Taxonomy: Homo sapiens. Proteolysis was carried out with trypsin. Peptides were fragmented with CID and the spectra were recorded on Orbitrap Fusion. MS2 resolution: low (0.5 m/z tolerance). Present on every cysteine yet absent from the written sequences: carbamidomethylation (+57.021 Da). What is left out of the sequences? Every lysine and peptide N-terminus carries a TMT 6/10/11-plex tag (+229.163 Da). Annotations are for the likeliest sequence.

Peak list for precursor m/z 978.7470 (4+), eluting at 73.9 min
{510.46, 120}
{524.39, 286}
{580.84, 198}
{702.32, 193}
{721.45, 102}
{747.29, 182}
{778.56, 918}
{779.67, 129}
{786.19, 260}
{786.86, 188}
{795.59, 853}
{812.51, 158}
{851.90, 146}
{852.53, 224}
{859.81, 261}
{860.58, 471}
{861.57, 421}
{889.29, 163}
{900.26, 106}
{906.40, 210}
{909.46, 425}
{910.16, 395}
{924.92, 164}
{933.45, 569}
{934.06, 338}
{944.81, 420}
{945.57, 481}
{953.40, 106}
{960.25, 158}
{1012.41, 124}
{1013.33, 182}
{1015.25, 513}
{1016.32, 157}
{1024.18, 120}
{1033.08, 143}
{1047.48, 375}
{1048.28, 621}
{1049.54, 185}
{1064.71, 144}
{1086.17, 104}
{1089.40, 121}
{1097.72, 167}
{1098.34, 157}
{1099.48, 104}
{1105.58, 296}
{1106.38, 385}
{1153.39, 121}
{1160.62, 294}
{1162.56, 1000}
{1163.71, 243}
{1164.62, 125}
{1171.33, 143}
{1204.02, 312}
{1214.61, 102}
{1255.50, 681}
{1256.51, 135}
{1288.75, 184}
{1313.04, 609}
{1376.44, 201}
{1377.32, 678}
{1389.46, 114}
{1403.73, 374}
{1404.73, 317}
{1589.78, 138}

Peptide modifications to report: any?
None to report.

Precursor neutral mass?
Applying (m/z − 1.00728) × 4 yields 3910.959 Da.

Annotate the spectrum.
1162.56	b19(2+)
778.56	y5
795.59	y13(2+)
1255.50	y22(2+)
1048.28	y18(2+)
1313.04	y23(2+)
933.45	y15(2+)
1015.25	b17-H2O(2+)
1106.38	y8
1047.48	b7
1403.73	b10 or b24(2+)
1105.58	b18(2+)
1160.62	b8
906.40	y6
1288.75	b9
747.29	b5
1097.72	y19(2+)
1171.33	y20(2+)
1589.78	y13
779.67	y5 iso1
1012.41	y17(2+)
1153.39	b19-H2O(2+)
1024.18	b17(2+)
510.46	y7(2+)
721.45	y4

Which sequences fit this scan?
#1 TESSLNWLQDPAFVASAYIPESLGSLQGDDDK	99%

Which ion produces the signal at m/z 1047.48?
The ion observed at m/z 1047.48 is b7. It represents the first 7 residues (TESSLNW), charge 1+.

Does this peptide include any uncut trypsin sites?
No, none.